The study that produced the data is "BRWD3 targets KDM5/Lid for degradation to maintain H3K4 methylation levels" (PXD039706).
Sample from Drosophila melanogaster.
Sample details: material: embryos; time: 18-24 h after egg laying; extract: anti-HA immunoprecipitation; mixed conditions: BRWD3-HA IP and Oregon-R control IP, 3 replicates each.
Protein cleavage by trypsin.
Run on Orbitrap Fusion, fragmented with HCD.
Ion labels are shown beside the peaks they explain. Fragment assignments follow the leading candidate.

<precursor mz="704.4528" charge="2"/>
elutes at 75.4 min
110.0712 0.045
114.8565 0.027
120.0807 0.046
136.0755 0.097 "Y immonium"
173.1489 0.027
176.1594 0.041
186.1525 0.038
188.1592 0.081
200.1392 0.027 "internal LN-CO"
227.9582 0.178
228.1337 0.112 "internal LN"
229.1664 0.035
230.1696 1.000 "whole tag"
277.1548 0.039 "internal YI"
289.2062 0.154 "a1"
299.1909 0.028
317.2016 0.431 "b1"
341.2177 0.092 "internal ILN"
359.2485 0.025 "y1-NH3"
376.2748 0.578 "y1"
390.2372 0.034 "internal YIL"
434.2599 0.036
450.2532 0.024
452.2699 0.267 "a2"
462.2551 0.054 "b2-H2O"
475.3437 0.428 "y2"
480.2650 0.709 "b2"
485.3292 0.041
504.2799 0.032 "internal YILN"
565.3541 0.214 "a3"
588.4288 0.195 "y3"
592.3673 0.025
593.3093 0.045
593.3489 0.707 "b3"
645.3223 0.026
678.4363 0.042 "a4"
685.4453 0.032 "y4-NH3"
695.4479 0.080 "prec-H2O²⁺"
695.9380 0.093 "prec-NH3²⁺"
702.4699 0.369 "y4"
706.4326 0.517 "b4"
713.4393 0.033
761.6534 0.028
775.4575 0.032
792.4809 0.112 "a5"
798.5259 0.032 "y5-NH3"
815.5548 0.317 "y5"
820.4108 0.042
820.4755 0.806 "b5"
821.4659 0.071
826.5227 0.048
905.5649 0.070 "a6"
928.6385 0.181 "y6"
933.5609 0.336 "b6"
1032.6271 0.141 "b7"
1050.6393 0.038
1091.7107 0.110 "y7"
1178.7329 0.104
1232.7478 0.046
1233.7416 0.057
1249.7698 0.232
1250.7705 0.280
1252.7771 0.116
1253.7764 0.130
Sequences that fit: {"(tmt)-SYILNIVK(tmt)": 0.99}
Modifications: a TMT 6/10/11-plex tag on the N-terminus and a TMT 6/10/11-plex tag on K8
Elemental formula: C61[13C]8H116N12[15N]2O16
Monoisotopic mass: 1406.8903 Da
Precursor mass error: +0.5 ppm
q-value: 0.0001
Protein: T-complex protein 1 subunit delta (CCT4, Q9VK69)
Species: Drosophila melanogaster
Residues whose order the peaks leave open: none